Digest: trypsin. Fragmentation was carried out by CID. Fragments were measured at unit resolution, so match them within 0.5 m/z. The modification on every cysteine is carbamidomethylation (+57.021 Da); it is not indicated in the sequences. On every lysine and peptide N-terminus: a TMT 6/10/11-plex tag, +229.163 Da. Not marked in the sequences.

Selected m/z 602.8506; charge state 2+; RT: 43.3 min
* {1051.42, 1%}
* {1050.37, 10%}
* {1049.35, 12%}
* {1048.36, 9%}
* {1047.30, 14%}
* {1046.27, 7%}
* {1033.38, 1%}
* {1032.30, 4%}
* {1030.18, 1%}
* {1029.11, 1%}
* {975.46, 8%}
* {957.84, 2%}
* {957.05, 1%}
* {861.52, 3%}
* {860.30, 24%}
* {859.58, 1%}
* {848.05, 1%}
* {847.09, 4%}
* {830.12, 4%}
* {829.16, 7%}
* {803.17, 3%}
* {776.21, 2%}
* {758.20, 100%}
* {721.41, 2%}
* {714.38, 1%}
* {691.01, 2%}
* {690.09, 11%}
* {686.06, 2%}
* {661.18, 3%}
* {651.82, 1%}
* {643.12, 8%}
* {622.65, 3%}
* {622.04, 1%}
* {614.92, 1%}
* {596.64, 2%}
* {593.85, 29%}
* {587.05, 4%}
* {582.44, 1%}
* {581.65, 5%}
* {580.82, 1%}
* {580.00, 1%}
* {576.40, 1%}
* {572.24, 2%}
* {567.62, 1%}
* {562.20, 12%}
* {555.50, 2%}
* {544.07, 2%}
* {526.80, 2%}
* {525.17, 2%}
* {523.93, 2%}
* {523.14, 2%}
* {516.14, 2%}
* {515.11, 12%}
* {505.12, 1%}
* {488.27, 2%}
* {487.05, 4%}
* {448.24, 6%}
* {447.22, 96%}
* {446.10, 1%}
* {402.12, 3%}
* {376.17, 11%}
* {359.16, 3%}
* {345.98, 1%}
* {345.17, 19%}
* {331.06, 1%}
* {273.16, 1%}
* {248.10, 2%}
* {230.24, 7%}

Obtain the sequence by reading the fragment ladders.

Precursor m/z 602.8506, charge 2+, neutral mass 1203.687 Da.

y-ion ladder, read starting at the C-terminus, from H2O plus a proton (19.018):
y1 376.17: +357.15 = K(+229.16)
y2 447.22: +71.05 = A
y3 562.20: +114.98 = D
y4 690.09: +127.89 = Q
y5 803.17: +113.08 = L/I
y6 860.30: +57.13 = G
Delta (MH+ - last y): 344.39 = D with the terminal +229.16

The b ions, taken from the N-terminus, build up from a proton (1.007):
b1 345.17: +344.16 = D with the terminal +229.16
b3 515.11: +169.94 = a gap (could be A + V, or G + L/I, in either order)
b4 643.12: +128.01 = Q
b5 758.20: +115.08 = D
b6 829.16: +70.96 = A
What is left from the last b ion to MH+ less water: 357.52 = K(+229.16)

Answer: the peptide is DGLQDAK, with calculated mass 1203.686 Da. The steps do not tell L from I, so the letters chosen there are not shown by the ladders.

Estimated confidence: 99%
Fragment matches:
345.17 b1+
359.16 y1-NH3+
376.17 y1+
447.22 y2+
448.24 y2+ isotope
487.05 a3+
515.11 b3+
516.14 b3+ isotope
562.20 y3+
593.85 prec-H2O++
643.12 b4+
690.09 y4+
691.01 y4+ isotope
758.20 b5+
803.17 y5+
829.16 b6+
830.12 b6+ isotope
860.30 y6+